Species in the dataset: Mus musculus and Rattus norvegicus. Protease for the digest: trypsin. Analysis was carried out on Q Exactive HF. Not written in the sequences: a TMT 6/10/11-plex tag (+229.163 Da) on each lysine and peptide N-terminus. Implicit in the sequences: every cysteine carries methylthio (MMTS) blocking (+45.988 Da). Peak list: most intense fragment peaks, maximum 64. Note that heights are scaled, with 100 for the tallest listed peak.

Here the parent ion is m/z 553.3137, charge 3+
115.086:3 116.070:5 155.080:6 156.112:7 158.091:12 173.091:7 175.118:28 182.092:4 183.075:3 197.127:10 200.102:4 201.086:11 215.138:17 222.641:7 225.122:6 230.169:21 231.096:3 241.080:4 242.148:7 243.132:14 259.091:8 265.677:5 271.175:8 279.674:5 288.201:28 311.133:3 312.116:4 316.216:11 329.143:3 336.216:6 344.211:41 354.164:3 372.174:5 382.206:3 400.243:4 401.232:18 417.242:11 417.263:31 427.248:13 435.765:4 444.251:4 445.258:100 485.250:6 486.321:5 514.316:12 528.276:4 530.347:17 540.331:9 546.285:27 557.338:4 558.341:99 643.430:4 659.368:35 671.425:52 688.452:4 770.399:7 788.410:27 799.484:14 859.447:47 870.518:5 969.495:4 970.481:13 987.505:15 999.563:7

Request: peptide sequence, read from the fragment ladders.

From precursor m/z 553.3137 and charge 3+, the neutral mass comes to 1656.919 Da.

y series, C-terminal residue first, counted from water plus a proton (19.018):
y1 175.118: +156.100 = R
y2 288.201: +113.083 = L/I
y3 417.242: +129.041 = E
y4 546.285: +129.043 = E
y5 659.368: +113.083 = L/I
y6 788.410: +129.042 = E
y7 859.447: +71.037 = A
y8 987.505: +128.058 = Q
Mass difference, last y ion to MH+: 670.42 = residues left unassigned

Start at 1.007 (a proton) and follow the b series from the N-terminus:
b1 344.211: +343.204 = N with the terminal +229.16
b2 445.258: +101.047 = T
b3 558.341: +113.083 = L/I
b4 671.425: +113.084 = L/I
b5 799.484: +128.059 = Q
b6 870.518: +71.034 = A
b7 999.563: +129.045 = E

The matching sequence is NTLLQAELEELR, which has a calculated mass of 1656.925 Da. These steps cannot tell L from I.

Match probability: 99%
Fragment annotation: 175.118 = y1, 288.201 = y2, 417.242 = y3, 546.285 = y4, 659.368 = y5, 788.410 = y6, 859.447 = y7, 987.505 = y8, 344.211 = b1, 445.258 = b2, 558.341 = b3, 671.425 = b4, 799.484 = b5, 870.518 = b6, 999.563 = b7, 158.091 = y1-NH3, 271.175 = y2-NH3, 528.276 = y4-H2O, 770.399 = y6-H2O, 969.495 = y8-H2O, 970.481 = y8-NH3, 485.250 = y8-H2O 2+, 427.248 = b2-H2O, 540.331 = b3-H2O, 316.216 = a1, 417.263 = a2, 530.347 = a3, 643.430 = a4, 173.091 = internal AE-CO, 183.075 = internal AE-H2O, 197.127 = internal TL-H2O, 200.102 = internal QA, 201.086 = internal AE, 215.138 = internal TL, 225.122 = internal EL-H2O, 231.096 = internal EE-CO, 241.080 = internal EE-H2O, 242.148 = internal LQ, 243.132 = internal EL, 259.091 = internal EE, 311.133 = internal QAE-H2O, 329.143 = internal QAE, 354.164 = internal ELE-H2O, 372.174 = internal ELE, 230.169 = tag ion